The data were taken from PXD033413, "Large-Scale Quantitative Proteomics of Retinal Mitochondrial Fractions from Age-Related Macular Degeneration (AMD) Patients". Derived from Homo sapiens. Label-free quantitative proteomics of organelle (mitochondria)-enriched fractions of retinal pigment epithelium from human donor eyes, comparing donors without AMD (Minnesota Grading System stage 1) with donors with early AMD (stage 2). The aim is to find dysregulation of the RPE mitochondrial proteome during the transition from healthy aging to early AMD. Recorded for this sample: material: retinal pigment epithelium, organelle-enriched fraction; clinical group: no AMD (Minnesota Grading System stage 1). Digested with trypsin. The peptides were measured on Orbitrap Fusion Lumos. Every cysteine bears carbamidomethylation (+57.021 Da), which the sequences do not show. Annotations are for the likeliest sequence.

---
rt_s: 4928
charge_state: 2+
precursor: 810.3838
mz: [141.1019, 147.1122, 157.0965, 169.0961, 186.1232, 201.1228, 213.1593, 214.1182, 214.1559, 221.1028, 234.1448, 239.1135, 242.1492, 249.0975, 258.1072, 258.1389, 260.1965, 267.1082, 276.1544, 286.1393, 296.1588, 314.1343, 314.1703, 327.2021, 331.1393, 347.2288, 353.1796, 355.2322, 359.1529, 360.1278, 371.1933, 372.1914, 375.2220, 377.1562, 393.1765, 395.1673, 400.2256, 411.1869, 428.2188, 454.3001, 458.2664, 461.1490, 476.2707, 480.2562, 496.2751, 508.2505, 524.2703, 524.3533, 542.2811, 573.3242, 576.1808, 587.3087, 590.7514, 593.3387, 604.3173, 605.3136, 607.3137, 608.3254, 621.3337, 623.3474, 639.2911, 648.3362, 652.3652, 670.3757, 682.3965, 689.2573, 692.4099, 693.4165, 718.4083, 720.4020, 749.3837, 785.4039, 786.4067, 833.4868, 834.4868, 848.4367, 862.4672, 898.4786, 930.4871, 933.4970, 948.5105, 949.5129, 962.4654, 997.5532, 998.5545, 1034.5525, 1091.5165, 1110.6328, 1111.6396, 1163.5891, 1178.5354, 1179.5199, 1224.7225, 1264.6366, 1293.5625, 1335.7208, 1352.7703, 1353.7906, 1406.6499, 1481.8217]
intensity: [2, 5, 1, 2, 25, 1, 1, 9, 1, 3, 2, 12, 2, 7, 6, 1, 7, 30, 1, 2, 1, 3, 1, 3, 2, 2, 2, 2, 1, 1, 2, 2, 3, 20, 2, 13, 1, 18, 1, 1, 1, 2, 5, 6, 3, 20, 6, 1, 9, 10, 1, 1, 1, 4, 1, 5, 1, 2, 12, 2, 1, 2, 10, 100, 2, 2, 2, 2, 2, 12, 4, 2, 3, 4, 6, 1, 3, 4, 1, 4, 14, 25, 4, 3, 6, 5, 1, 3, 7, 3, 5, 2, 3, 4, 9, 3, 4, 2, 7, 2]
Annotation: 147.11 y1, 234.14 y2, 347.23 y3, 476.27 y4, 605.31 y5, 962.47 y8, 1091.52 y9, 1178.54 y10, 1293.56 y11, 1406.65 y12, 214.12 b2, 327.20 b3, 587.31 y5-H2O, 186.12 a2
Likeliest peptide: NVLDSEDEIEELSK
Certainty: 0.90
Alternatives: none in contention
Elemental formula: C67H110N16O30
Precursor mass error: -2.7 ppm
Share of listed intensity explained: 14%
Cleavages seen: 10 of 13
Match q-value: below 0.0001
Protein: Chitinase domain-containing protein 1 (CHID1, Q9BWS9)
Position in protein: 162-175
Taxon: Homo sapiens
Measured neutral mass: 1618.753 Da
Another precursor seems to contribute: HEQILVLDPPTDLK/2 at m/z 809.44, with 260.20 y2, 267.11 b2, 375.22 y3, 395.17 b3, 508.25 b4, 573.32 y5, 621.33 b5, 670.38 y6, 720.40 b6, 785.40 y7, 833.49 b7, 948.51 b8, 997.55 y9, 1110.63 y10